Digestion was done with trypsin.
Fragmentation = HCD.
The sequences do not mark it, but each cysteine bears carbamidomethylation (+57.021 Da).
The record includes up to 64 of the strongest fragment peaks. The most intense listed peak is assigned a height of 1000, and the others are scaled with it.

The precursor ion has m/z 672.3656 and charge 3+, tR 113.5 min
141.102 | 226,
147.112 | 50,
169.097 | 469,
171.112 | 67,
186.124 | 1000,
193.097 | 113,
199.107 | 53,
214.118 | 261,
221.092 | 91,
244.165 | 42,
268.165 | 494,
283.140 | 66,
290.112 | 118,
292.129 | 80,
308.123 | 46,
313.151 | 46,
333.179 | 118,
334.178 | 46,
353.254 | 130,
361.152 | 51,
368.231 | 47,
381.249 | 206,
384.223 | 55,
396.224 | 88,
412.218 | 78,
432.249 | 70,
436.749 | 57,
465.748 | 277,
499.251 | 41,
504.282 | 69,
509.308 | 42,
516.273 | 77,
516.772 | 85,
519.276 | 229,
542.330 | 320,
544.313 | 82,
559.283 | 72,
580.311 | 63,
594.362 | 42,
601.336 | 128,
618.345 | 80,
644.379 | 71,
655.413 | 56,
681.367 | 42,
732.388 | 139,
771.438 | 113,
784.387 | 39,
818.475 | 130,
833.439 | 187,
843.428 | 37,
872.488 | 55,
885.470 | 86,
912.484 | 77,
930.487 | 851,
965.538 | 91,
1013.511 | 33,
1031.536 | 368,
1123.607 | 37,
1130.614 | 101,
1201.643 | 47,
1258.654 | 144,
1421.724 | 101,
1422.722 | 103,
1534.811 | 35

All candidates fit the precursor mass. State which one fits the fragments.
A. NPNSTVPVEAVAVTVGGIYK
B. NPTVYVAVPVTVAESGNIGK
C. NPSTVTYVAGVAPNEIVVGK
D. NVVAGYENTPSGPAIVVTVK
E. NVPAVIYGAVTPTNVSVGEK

It's E: NVPAVIYGAVTPTNVSVGEK. b and y ions matched: 1 for A, 3 for B, 2 for C, 3 for D and 18 for E.

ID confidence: secure
Fragment matches: PA-CO internal (141.10), y1 (147.11), PA internal (169.10), AV internal (171.11), a2 (186.12), TP internal (199.11), b2 (214.12), VPA internal (268.17), YGA internal (292.13), PTN internal (313.15), y3 (333.18), IYG internal (334.18), PAVI internal (381.25), PTNV internal (412.22), y4 (432.25), y9++ (465.75), PTNVS internal (499.25), y10++ (516.27), y10++ 13C (516.77), y5 (519.28), PAVIY internal (544.31), b6 (594.36), PAVIYG internal (601.34), y6 (618.35), y7 (732.39), y8 (833.44), y9-H2O (912.48), y9 (930.49), y10 (1031.54), y11 (1130.61), y12 (1201.64), y13 (1258.65), y14 (1421.72), y14 13C (1422.72), y15 (1534.81)
Another precursor seems to contribute: GYSAFYIPANIK, 2+, precursor 672.35. Ions: b2 (221.09), b3 (308.12), y5 (542.33), y6 (655.41), y7 (818.48), y10 (1123.61)